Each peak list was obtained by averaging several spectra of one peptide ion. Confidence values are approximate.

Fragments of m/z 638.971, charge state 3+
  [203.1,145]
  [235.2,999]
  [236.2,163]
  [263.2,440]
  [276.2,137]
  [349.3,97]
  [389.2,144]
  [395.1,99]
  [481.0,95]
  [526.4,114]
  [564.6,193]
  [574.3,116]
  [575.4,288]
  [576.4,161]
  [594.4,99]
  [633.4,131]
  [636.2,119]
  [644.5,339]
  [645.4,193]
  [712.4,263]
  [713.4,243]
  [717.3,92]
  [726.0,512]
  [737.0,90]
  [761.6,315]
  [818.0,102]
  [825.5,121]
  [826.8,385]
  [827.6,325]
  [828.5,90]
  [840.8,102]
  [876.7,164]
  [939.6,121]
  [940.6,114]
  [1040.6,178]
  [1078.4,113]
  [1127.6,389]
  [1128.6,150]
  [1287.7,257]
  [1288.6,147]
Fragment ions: y2 +TR 276.2; y3 +I 389.2; y4 +W 575.4; y5 +H 712.4; y6 +L 825.5; y7 +N 939.6; y8 +T 1040.6; y9 +S 1127.6; y9++ 564.6; y10 +C[Carbamidomethyl] 1287.7; y10++ 644.5; y11++ +Y 726.0; y12++ +A 761.6; y13++ +M 826.8; y14++ +V 876.7; b2 +YV 263.2; y13-H2O++ 818.0; a2 235.2; y11-NH3++ or y11-H2O++ 717.3; prec-H2O+++ 633.4; y9 iso1 1128.6; y10 iso1 1288.6
Top candidate: YVMAYC[Carbamidomethyl]STNLHWITR, probability 99%
Formula: C86H127N23O23S2
Explained intensity: 70%
Protein: Putative glutamine amidotransferase YafJ (yafJ, Q47147)
Protein's organism: Escherichia coli
Order taken from the database: T14-R15

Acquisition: Organism(s): Escherichia coli. The fragmentation method was HCD. Low-resolution MS/MS; allow 0.5 m/z on fragment masses.